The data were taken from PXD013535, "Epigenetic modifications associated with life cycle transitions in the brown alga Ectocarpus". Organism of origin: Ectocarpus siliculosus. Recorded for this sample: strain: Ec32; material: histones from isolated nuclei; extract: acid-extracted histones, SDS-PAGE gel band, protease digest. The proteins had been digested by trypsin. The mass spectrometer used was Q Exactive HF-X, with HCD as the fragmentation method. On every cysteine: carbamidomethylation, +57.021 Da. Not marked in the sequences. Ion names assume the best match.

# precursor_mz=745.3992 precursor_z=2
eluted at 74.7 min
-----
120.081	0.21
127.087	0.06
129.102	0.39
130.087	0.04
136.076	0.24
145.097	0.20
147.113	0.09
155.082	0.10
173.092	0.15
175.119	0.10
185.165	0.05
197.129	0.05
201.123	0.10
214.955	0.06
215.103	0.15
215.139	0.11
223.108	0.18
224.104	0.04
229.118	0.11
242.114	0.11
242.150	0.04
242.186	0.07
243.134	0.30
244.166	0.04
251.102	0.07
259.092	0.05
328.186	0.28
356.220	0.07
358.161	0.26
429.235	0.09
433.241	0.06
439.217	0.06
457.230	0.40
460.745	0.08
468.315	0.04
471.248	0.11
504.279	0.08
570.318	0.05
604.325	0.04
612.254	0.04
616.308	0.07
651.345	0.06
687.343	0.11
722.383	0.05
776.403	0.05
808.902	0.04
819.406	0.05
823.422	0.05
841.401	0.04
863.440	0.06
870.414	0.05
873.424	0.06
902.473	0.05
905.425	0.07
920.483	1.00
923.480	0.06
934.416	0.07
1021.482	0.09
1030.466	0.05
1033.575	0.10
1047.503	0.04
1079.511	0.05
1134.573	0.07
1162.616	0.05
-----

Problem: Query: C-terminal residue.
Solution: Residue: lysine (K).

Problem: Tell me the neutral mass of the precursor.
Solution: The m/z less the proton mass (1.00728), all multiplied by 2, is 1488.784 Da.

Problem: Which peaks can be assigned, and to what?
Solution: {"y1": 147.113, "y4": 433.241, "y5": 504.279, "y6": 651.345, "y7": 722.383, "y9": 920.483, "y9 2+": 460.745, "y10": 1033.575, "y11": 1162.616, "b2": 215.103, "b3": 328.186, "b4": 457.230, "b5": 570.318, "y1-H2O": 129.102, "y1-NH3": 130.087, "y9-H2O": 902.473, "b4-H2O": 439.217, "a4": 429.235, "int. TA-CO": 145.097, "int. TA-H2O": 155.082, "int. TA": 173.092, "int. DL-CO": 201.123, "int. LE-CO": 215.139, "int. DL": 229.118, "int. LE": 243.134, "int. LEI": 356.220, "int. DLE": 358.161, "int. DLEI": 471.248, "int. PTAFAQ": 616.308, "imm F": 120.081}

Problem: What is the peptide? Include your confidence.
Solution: VDLEIPTAFAQASK
Confidence in the match: confident, 99%

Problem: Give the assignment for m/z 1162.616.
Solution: For m/z 1162.616, the assignment is y11: the last 11 residues (EIPTAFAQASK), charge 1+.

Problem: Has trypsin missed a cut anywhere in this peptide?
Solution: Missed sites: 0.

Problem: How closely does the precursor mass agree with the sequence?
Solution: Theoretical m/z 745.3985; mass error +1.0 ppm.